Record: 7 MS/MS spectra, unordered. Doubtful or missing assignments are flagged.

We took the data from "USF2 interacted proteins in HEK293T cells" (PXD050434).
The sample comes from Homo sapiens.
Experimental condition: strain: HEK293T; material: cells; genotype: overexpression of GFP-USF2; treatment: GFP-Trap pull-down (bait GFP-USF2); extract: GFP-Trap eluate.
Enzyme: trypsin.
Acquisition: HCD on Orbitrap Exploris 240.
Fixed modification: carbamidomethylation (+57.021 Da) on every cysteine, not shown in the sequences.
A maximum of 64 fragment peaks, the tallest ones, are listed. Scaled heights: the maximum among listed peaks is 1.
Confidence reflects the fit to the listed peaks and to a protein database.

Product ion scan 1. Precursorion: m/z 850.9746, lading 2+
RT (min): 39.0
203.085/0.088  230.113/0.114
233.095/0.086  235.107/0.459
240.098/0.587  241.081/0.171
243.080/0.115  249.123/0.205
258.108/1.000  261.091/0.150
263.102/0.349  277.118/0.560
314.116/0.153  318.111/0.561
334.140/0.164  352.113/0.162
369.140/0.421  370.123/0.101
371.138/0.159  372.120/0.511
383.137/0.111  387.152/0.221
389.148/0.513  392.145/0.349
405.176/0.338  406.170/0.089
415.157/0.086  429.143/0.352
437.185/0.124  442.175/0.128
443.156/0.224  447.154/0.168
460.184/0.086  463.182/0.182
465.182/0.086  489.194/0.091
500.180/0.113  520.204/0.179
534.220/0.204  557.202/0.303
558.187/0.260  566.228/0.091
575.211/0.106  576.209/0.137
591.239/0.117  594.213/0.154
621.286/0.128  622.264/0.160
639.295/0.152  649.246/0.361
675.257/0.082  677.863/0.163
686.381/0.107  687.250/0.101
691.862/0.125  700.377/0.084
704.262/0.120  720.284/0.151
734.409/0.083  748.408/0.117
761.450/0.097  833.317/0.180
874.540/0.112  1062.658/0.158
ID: QMELHPDKPPILLVA, 25%; alternatively other, 75%
Annotation:
203.085/0.088[?]  230.113/0.114[?]
233.095/0.086[?]  235.107/0.459[?]
240.098/0.587[?]  241.081/0.171[?]
243.080/0.115[b2-NH3]  249.123/0.205[?]
258.108/1.000[?]  261.091/0.150[?]
263.102/0.349[?]  277.118/0.560[?]
314.116/0.153[?]  318.111/0.561[?]
334.140/0.164[?]  352.113/0.162[?]
369.140/0.421[?]  370.123/0.101[?]
371.138/0.159[b3-H2O]  372.120/0.511[b3-NH3]
383.137/0.111[?]  387.152/0.221[?]
389.148/0.513[b3]  392.145/0.349[?]
405.176/0.338[?]  406.170/0.089[?]
415.157/0.086[?]  429.143/0.352[?]
437.185/0.124[?]  442.175/0.128[?]
443.156/0.224[?]  447.154/0.168[?]
460.184/0.086[?]  463.182/0.182[?]
465.182/0.086[?]  489.194/0.091[?]
500.180/0.113[?]  520.204/0.179[?]
534.220/0.204[?]  557.202/0.303[?]
558.187/0.260[?]  566.228/0.091[?]
575.211/0.106[?]  576.209/0.137[?]
591.239/0.117[?]  594.213/0.154[?]
621.286/0.128[b5-H2O]  622.264/0.160[b5-NH3]
639.295/0.152[b5]  649.246/0.361[?]
675.257/0.082[?]  677.863/0.163[?]
686.381/0.107[?]  687.250/0.101[?]
691.862/0.125[b12-NH3++]  700.377/0.084[b12++]
704.262/0.120[?]  720.284/0.151[?]
734.409/0.083[?]  748.408/0.117[b13-NH3++]
761.450/0.097[?]  833.317/0.180[?]
874.540/0.112[?]  1062.658/0.158[y10]

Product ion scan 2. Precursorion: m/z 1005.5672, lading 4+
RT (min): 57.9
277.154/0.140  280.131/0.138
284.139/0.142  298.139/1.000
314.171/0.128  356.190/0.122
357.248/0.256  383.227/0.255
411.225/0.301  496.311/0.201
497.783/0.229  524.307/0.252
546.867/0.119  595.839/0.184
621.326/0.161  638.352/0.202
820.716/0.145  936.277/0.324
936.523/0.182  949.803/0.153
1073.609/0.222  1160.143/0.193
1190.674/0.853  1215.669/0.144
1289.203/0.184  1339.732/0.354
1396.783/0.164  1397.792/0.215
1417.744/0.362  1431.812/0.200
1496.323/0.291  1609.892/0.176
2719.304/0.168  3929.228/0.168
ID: YIPEAILNLQALTFLNISRNQLSTLPVHLCNLPLK as its M+2 isotope, 40%; alternatively YIPEAILNLQ(deam)ALTFLNISRNQLSTLPVHLCNLPLK as its M+1 isotope, 10%; alternatively YIPEAILN(deam)LQALTFLNISRNQLSTLPVHLCNLPLK as its M+1 isotope, 5%; alternatively other, 45%
Annotation (best match):
277.154/0.140[b2]  280.131/0.138[?]
284.139/0.142[?]  298.139/1.000[int. PEA]
314.171/0.128[int. EAI]  356.190/0.122[int. NLQ]
357.248/0.256[y3]  383.227/0.255[?]
411.225/0.301[int. IPEA]  496.311/0.201[?]
497.783/0.229[y8++]  524.307/0.252[int. PEAIL]
546.867/0.119[?]  595.839/0.184[y10++]
621.326/0.161[?]  638.352/0.202[int. PEAILN]
820.716/0.145[?]  936.277/0.324[?]
936.523/0.182[?]  949.803/0.153[?]
1073.609/0.222[?]  1160.143/0.193[?]
1190.674/0.853[y10]  1215.669/0.144[y21++]
1289.203/0.184[y22++]  1339.732/0.354[y23++]
1396.783/0.164[?]  1397.792/0.215[?]
1417.744/0.362[?]  1431.812/0.200[y25++]
1496.323/0.291[?]  1609.892/0.176[?]
2719.304/0.168[?]  3929.228/0.168[?]

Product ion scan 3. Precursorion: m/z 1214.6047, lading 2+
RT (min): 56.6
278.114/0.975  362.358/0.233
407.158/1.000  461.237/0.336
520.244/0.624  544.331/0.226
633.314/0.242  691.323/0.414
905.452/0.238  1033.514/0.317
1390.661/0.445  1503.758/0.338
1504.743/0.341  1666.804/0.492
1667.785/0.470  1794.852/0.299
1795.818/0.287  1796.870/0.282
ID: NYELIQYLDEIQTLTEANEK as its M+1 isotope, 99%
Source protein: Centrosomal protein of 290 kDa (CEP290, O15078)
Species: Homo sapiens
Annotation:
278.114/0.975[b2]  362.358/0.233[?]
407.158/1.000[b3]  461.237/0.336[y4]
520.244/0.624[b4]  544.331/0.226[?]
633.314/0.242[b5]  691.323/0.414[y6]
905.452/0.238[y8]  1033.514/0.317[y9]
1390.661/0.445[y12]  1503.758/0.338[y13]
1504.743/0.341[b12-H2O]  1666.804/0.492[y14]
1667.785/0.470[?]  1794.852/0.299[y15]
1795.818/0.287[?]  1796.870/0.282[?]

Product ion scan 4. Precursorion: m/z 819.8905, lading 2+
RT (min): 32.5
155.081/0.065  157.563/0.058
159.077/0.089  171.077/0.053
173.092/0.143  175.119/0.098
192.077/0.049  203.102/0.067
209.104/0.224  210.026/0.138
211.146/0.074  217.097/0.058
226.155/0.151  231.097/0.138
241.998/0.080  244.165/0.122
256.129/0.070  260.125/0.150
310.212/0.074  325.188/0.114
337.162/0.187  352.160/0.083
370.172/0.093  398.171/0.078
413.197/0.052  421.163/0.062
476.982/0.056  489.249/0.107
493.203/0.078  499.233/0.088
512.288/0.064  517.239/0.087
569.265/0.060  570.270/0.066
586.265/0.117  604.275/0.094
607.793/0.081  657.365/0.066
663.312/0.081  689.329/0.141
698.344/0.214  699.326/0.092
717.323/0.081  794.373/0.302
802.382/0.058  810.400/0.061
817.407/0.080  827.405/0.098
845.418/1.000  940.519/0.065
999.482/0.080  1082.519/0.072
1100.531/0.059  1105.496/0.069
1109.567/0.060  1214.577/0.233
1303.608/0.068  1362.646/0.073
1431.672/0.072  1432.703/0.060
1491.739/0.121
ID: KPGAGDTAFPGTGGFSAT, 90%
Source protein: RNA-binding protein 14 (RBM14, Q96PK6)
Species: Homo sapiens
Termini: one end was not made by the enzyme
Annotation:
155.081/0.065[int. PG]  157.563/0.058[?]
159.077/0.089[int. GT]  171.077/0.053[?]
173.092/0.143[y2-H2O]  175.119/0.098[?]
192.077/0.049[?]  203.102/0.067[?]
209.104/0.224[?]  210.026/0.138[?]
211.146/0.074[?]  217.097/0.058[?]
226.155/0.151[b2]  231.097/0.138[?]
241.998/0.080[?]  244.165/0.122[?]
256.129/0.070[int. PGT]  260.125/0.150[y3-H2O]
310.212/0.074[?]  325.188/0.114[?]
337.162/0.187[?]  352.160/0.083[?]
370.172/0.093[int. PGTGG]  398.171/0.078[?]
413.197/0.052[?]  421.163/0.062[?]
476.982/0.056[?]  489.249/0.107[?]
493.203/0.078[?]  499.233/0.088[?]
512.288/0.064[?]  517.239/0.087[int. PGTGGF]
569.265/0.060[?]  570.270/0.066[b13-H2O++]
586.265/0.117[?]  604.275/0.094[?]
607.793/0.081[b14++]  657.365/0.066[?]
663.312/0.081[?]  689.329/0.141[?]
698.344/0.214[b8]  699.326/0.092[?]
717.323/0.081[?]  794.373/0.302[y9]
802.382/0.058[?]  810.400/0.061[?]
817.407/0.080[?]  827.405/0.098[b9-H2O]
845.418/1.000[b9]  940.519/0.065[?]
999.482/0.080[b11]  1082.519/0.072[b12-H2O]
1100.531/0.059[b12]  1105.496/0.069[?]
1109.567/0.060[?]  1214.577/0.233[b14]
1303.608/0.068[?]  1362.646/0.073[?]
1431.672/0.072[b16-NH3]  1432.703/0.060[?]
1491.739/0.121[?]

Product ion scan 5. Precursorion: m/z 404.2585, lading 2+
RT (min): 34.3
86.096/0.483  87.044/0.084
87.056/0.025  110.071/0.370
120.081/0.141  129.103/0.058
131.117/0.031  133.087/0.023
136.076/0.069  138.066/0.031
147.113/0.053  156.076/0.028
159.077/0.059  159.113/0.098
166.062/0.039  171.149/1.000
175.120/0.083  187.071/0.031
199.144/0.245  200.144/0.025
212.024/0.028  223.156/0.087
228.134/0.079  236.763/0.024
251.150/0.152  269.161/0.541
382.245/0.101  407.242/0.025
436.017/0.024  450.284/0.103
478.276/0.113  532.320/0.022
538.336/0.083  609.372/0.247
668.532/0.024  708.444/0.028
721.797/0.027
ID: VVAGVLHL, 99%
Source protein: Unconventional myosin-VI (MYO6, Q9UM54)
Species: Homo sapiens
Termini: one end was not made by the enzyme
Annotation:
86.096/0.483[immonium L/I]  87.044/0.084[?]
87.056/0.025[?]  110.071/0.370[immonium H]
120.081/0.141[?]  129.103/0.058[?]
131.117/0.031[?]  133.087/0.023[?]
136.076/0.069[?]  138.066/0.031[?]
147.113/0.053[?]  156.076/0.028[?]
159.077/0.059[?]  159.113/0.098[?]
166.062/0.039[?]  171.149/1.000[a2]
175.120/0.083[?]  187.071/0.031[?]
199.144/0.245[b2]  200.144/0.025[?]
212.024/0.028[?]  223.156/0.087[?]
228.134/0.079[int. VAG]  236.763/0.024[?]
251.150/0.152[y2-H2O]  269.161/0.541[y2]
382.245/0.101[y3]  407.242/0.025[int. GVLH]
436.017/0.024[?]  450.284/0.103[?]
478.276/0.113[?]  532.320/0.022[?]
538.336/0.083[y5]  609.372/0.247[y6]
668.532/0.024[?]  708.444/0.028[y7]
721.797/0.027[?]

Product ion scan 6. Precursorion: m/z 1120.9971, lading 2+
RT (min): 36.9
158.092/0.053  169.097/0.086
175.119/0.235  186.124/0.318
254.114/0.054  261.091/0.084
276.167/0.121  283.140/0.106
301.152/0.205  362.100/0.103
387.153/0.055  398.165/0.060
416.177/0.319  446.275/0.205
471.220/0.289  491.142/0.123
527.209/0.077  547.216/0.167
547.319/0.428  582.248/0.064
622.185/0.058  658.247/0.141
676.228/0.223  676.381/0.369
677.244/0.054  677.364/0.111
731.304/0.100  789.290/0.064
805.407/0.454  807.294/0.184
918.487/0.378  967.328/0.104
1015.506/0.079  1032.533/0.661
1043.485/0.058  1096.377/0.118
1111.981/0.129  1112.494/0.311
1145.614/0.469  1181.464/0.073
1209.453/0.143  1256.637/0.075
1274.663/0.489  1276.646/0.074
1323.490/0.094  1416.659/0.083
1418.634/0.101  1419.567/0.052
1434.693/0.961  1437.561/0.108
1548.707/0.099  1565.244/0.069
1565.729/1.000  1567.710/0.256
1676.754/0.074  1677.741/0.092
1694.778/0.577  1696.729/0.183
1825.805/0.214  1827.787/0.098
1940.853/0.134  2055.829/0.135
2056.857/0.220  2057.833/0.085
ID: GKDDMEMCELNLEETGLTR, 99%
Source protein: Unconventional myosin-VI (MYO6, Q9UM54)
Species: Homo sapiens
Termini: one end was not made by the enzyme
Annotation:
158.092/0.053[y1-NH3]  169.097/0.086[b2-NH3]
175.119/0.235[y1]  186.124/0.318[b2]
254.114/0.054[?]  261.091/0.084[int. ME]
276.167/0.121[y2]  283.140/0.106[b3-H2O]
301.152/0.205[b3]  362.100/0.103[int. DDM]
387.153/0.055[?]  398.165/0.060[b4-H2O]
416.177/0.319[b4]  446.275/0.205[y4]
471.220/0.289[?]  491.142/0.123[int. DDME]
527.209/0.077[?]  547.216/0.167[b5]
547.319/0.428[y5]  582.248/0.064[?]
622.185/0.058[?]  658.247/0.141[b6-H2O]
676.228/0.223[?]  676.381/0.369[?]
677.244/0.054[?]  677.364/0.111[?]
731.304/0.100[?]  789.290/0.064[b7-H2O]
805.407/0.454[y7]  807.294/0.184[b7]
918.487/0.378[y8]  967.328/0.104[b8]
1015.506/0.079[y9-NH3]  1032.533/0.661[y9]
1043.485/0.058[?]  1096.377/0.118[b9]
1111.981/0.129[precursor-H2O++]  1112.494/0.311[precursor-NH3++]
1145.614/0.469[y10]  1181.464/0.073[a10]
1209.453/0.143[b10]  1256.637/0.075[y11-H2O]
1274.663/0.489[y11]  1276.646/0.074[?]
1323.490/0.094[b11]  1416.659/0.083[y12-H2O]
1418.634/0.101[?]  1419.567/0.052[b12-NH3]
1434.693/0.961[y12]  1437.561/0.108[?]
1548.707/0.099[y13-NH3]  1565.244/0.069[?]
1565.729/1.000[y13]  1567.710/0.256[?]
1676.754/0.074[y14-H2O]  1677.741/0.092[y14-NH3]
1694.778/0.577[y14]  1696.729/0.183[?]
1825.805/0.214[y15]  1827.787/0.098[?]
1940.853/0.134[y16]  2055.829/0.135[y17]
2056.857/0.220[?]  2057.833/0.085[?]

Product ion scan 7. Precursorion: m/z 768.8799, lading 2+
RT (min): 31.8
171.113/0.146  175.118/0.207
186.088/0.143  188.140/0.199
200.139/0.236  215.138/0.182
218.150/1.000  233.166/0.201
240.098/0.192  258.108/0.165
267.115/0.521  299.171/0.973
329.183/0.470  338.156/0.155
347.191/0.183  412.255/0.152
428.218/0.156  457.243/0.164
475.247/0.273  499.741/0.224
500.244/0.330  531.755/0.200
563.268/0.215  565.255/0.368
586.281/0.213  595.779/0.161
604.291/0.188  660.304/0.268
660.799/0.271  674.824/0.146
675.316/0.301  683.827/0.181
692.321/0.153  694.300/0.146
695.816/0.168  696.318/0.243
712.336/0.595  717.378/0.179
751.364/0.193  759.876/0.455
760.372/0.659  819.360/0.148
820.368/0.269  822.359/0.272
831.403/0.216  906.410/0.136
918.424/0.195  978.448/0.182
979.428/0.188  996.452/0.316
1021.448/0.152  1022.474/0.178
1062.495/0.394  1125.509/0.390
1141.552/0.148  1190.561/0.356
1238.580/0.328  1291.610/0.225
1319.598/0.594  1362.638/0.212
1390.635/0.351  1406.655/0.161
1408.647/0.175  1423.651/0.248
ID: IGQLEEQLEQEAK plus a sodium ion in place of a proton (+21.982 Da), site not determined, 90%
Source protein: Myosin-10 (MYH10, P35580)
Species: Homo sapiens
Annotation:
171.113/0.146[b2]  175.118/0.207[?]
186.088/0.143[int. GQ]  188.140/0.199[?]
200.139/0.236[y2-H2O]  215.138/0.182[?]
218.150/1.000[y2]  233.166/0.201[?]
240.098/0.192[int. EQ-H2O]  258.108/0.165[int. EQ]
267.115/0.521[?]  299.171/0.973[b3]
329.183/0.470[y3-H2O]  338.156/0.155[?]
347.191/0.183[y3]  412.255/0.152[b4]
428.218/0.156[?]  457.243/0.164[y4-H2O]
475.247/0.273[y4]  499.741/0.224[?]
500.244/0.330[?]  531.755/0.200[?]
563.268/0.215[?]  565.255/0.368[?]
586.281/0.213[y5-H2O]  595.779/0.161[?]
604.291/0.188[y5]  660.304/0.268[?]
660.799/0.271[?]  674.824/0.146[y11-H2O++]
675.316/0.301[y11-NH3++]  683.827/0.181[y11++]
692.321/0.153[b6]  694.300/0.146[?]
695.816/0.168[?]  696.318/0.243[?]
712.336/0.595[y12++]  717.378/0.179[y6]
751.364/0.193[?]  759.876/0.455[precursor-H2O++]
760.372/0.659[precursor-NH3++]  819.360/0.148[?]
820.368/0.269[b7]  822.359/0.272[?]
831.403/0.216[?]  906.410/0.136[?]
918.424/0.195[?]  978.448/0.182[y8-H2O]
979.428/0.188[y8-NH3]  996.452/0.316[y8]
1021.448/0.152[?]  1022.474/0.178[?]
1062.495/0.394[b9]  1125.509/0.390[y9]
1141.552/0.148[?]  1190.561/0.356[b10]
1238.580/0.328[y10]  1291.610/0.225[a11]
1319.598/0.594[b11]  1362.638/0.212[a12]
1390.635/0.351[b12]  1406.655/0.161[y12-NH3]
1408.647/0.175[?]  1423.651/0.248[y12]